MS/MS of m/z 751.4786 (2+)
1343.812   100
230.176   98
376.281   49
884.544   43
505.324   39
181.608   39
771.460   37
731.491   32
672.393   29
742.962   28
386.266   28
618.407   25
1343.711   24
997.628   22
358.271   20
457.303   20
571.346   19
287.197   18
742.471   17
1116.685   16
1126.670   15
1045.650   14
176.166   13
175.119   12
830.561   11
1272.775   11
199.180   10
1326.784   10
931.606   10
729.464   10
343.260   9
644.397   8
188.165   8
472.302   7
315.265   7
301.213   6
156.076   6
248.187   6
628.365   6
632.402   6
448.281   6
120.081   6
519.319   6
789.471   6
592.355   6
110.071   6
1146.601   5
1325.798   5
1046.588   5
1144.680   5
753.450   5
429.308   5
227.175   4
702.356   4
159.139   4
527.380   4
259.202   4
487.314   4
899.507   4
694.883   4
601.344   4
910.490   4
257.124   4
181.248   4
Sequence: [TMT6plex]-GVANTVLIEK[TMT6plex] - 99%
Intensity explained: 53%
Backbone bonds with an ion: 9 of 9
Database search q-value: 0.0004
Protein's organism: Escherichia coli
Observed mass: 1500.943 Da
Peak assignments:
* 199.180 = int. LI-CO
* 227.175 = int. LI
* 259.202 = a1
* 287.197 = b1
* 358.271 = a2
* 376.281 = y1
* 386.266 = b2
* 429.308 = a3
* 457.303 = b3
* 487.314 = y2-H2O
* 505.324 = y2
* 571.346 = b4
* 618.407 = y3
* 644.397 = a5
* 672.393 = b5
* 731.491 = y4
* 742.471 = p-H2O++
* 742.962 = p-NH3++
* 753.450 = b6-H2O
* 771.460 = b6
* 830.561 = y5
* 884.544 = b7
* 931.606 = y6
* 997.628 = b8
* 1045.650 = y7
* 1116.685 = y8
* 1126.670 = b9

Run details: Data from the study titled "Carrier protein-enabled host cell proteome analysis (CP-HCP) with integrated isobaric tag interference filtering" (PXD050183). Sample: Escherichia coli. Recorded for this sample: strain: DH5-alpha; material: cell lysate digest; medium: LB broth. The proteins had been digested by trypsin. Instrument: Orbitrap Fusion, HCD.